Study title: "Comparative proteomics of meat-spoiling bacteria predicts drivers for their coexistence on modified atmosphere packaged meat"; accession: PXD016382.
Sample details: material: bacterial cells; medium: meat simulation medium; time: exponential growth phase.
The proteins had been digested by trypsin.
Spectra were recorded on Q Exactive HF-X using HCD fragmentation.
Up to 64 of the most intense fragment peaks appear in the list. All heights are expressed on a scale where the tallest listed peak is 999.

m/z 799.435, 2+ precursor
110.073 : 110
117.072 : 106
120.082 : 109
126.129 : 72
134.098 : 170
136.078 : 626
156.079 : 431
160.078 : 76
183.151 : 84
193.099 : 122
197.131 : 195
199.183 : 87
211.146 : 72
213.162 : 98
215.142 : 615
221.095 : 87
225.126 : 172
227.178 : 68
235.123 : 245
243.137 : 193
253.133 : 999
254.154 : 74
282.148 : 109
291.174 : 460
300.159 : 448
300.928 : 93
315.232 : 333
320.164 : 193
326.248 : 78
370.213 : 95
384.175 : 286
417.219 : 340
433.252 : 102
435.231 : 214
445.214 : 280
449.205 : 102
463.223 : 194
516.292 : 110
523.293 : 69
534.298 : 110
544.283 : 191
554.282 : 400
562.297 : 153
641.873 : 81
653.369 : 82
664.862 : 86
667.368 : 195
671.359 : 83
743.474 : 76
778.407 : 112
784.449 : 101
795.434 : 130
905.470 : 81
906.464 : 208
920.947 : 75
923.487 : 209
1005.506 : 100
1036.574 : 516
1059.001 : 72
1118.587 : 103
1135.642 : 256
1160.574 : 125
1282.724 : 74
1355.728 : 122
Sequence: EIGYVIQQIGLMPH, 0.99
Elemental formula: C73H116N18O20S
Theoretical neutral mass: 1596.8334 Da
Share of listed intensity explained: 68%
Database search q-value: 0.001
Observed mass: 1596.855 Da
Peptide ends: one end was not made by the enzyme
Residues whose order the peaks leave open: E1-I2, G10-L11
Matched peaks:
  253.13 y2
  136.08 imm(Y)
  215.14 a2
  1036.57 y9
  300.16 b3
  156.08 y1
  554.28 y5
  384.18 y3
  445.21 b4-18
  1135.64 y10
  235.12 y2-18
  435.23 a4
  923.49 y8
  906.46 y8-17
  667.37 y6
  463.22 b4
  243.14 b2
  320.16 GYV internal
  544.28 b5-18
  225.13 b2-18
  562.30 b5
  795.43 y7
  193.10 GY-28 internal
  1355.73 y12
  778.41 y7-17
  110.07 imm(H)
  534.30 a5
  282.15 b3-18
  433.25 IGYV internal
  213.16 VI internal
  370.21 IQQ internal
  221.10 GY internal